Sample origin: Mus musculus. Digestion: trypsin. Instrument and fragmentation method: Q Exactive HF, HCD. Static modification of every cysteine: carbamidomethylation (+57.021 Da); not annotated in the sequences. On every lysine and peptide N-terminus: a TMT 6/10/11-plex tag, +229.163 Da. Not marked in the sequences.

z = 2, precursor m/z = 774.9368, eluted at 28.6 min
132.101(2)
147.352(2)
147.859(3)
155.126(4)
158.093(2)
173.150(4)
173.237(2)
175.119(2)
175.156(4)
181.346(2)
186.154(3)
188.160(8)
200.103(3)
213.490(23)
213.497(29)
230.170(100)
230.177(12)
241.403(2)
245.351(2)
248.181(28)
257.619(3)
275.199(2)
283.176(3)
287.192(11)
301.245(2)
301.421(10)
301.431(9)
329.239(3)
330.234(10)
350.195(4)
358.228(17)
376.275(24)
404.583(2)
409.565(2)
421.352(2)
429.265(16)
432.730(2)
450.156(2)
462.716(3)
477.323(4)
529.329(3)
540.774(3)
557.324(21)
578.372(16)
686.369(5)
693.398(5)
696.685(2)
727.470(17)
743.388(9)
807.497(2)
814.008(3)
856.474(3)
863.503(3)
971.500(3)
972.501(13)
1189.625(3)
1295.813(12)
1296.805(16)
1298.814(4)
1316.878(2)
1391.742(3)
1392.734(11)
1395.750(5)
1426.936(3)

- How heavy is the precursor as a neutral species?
  Neutral mass: 1547.859 Da; formula: (m/z − 1.00728) × 2.

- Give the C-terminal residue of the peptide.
  Lysine, K.

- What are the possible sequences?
  GAAQEGLDTTK, probability 0.99

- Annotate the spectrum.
  y1 = 376.28 | y2 = 477.32 | y3 = 578.37 | y4 = 693.40 | y6 = 863.50 | b1 = 287.19 | b2 = 358.23 | b3 = 429.27 | b4 = 557.32 | b5 = 686.37 | b6 = 743.39 | b7 = 856.47 | b8 = 971.50 | a2 = 330.23 | a4 = 529.33 | tag ion = 230.17

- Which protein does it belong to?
  Perilipin-4 (Plin4, A0A571BEC9), residues 576 to 586.

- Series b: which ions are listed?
  b1, b2, b3, b4, b5, b6, b7 and b8.